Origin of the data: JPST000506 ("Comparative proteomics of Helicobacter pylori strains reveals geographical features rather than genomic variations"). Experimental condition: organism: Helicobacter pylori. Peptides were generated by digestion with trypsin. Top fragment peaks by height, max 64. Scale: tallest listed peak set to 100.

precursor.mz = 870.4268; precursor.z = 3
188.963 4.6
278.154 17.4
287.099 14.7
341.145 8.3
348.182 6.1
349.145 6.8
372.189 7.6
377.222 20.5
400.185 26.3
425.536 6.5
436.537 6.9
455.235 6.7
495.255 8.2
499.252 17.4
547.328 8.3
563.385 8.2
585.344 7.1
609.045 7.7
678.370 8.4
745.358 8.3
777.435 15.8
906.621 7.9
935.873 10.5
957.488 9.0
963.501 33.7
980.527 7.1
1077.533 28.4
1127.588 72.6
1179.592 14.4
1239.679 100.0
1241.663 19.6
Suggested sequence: AGMTLGDVAQSITDATNGEVMGIVMK, 90%
Modifications: none
Molecular formula: C108H185N29O39S3
Monoisotopic mass: 2608.2547 Da
Mass error: +1.5 ppm
Explained intensity: 26%
Bonds covered: 7 of 25
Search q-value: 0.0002
From protein: Flagellar hook-associated protein 2 (fliD, P96786)
Observed mass: 2608.259 Da
Fragment ions:
m/z 278.154: y2
m/z 377.222: y3
m/z 400.185: internal-NGEV
m/z 547.328: y5
m/z 678.370: y6
m/z 745.358: b8
m/z 777.435: y7
m/z 963.501: y9